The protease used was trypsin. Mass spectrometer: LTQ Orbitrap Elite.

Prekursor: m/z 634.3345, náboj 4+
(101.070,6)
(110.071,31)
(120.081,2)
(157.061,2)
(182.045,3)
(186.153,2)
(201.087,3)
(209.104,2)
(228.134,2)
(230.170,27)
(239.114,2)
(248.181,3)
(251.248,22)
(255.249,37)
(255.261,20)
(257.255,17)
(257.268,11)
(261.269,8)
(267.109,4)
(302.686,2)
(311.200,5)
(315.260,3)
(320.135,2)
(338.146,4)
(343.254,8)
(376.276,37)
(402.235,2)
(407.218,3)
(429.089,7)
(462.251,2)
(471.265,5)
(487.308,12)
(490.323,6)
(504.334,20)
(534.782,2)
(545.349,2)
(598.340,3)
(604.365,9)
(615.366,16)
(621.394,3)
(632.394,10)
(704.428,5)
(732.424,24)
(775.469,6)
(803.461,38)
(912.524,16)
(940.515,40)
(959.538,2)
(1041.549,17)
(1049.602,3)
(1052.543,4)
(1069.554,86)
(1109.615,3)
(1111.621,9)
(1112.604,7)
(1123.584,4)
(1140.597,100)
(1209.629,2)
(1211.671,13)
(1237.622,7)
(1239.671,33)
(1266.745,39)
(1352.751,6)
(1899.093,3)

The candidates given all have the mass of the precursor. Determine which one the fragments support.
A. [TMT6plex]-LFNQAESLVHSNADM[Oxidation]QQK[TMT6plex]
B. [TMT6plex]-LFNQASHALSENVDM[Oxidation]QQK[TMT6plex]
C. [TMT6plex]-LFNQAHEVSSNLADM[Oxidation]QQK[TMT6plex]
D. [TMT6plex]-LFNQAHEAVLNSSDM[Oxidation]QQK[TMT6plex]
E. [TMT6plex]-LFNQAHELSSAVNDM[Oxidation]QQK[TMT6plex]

Answer: D
Count the b and y ions that match: 8 for A, 9 for B, 10 for C, 13 for D and 10 for E.

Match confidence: 0.99
Labelled peaks: 1140.597 b8; 1069.554 b7; 940.515 b6; 803.461 b5; 376.276 y1; 1239.671 b9; 110.071 imm(H); 230.170 whole tag; 732.424 b4; 504.334 y2; 615.366 y3-NH3; 912.524 a6; 1211.671 a9; 487.308 y2-NH3; 632.394 y3; 604.365 b3; 343.254 b1; 1112.604 a8; 490.323 b2; 1352.751 b10; 775.469 a5; 101.070 imm(Q); 704.428 a4; 1052.543 b7-NH3; 267.109 int. HE; 338.146 int. AHE; 201.087 int. EA; 315.260 a1; 209.104 int. AH; 228.134 int. LN; 120.081 imm(F); 239.114 int. HE-CO; 462.251 b6-NH3^2+; 320.135 int. AHE-H2O